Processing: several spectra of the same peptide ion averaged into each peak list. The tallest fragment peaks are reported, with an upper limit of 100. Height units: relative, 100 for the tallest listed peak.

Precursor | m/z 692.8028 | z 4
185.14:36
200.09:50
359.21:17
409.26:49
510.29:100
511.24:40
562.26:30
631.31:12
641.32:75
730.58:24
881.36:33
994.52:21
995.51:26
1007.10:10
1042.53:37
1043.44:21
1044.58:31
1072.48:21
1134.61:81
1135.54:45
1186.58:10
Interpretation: AVGLHYFSKGN[+0.9840]GEN[+0.9840]SYGGN[+0.9840]GDMTYAR
Confidence: 0.60
Peak annotations: 409.26 [y3], 510.29 [y4], 1042.53 [y10], 1007.10 [b20 2+], 730.58 [b14-NH3 2+], 200.09 [a3], 641.32 [y5 or b6], 511.24 [y4 iso1], 1043.44 [y10 iso1]

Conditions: Organism(s): Escherichia coli. Fragmentation | HCD. Low-resolution MS/MS; allow 0.5 m/z on fragment masses.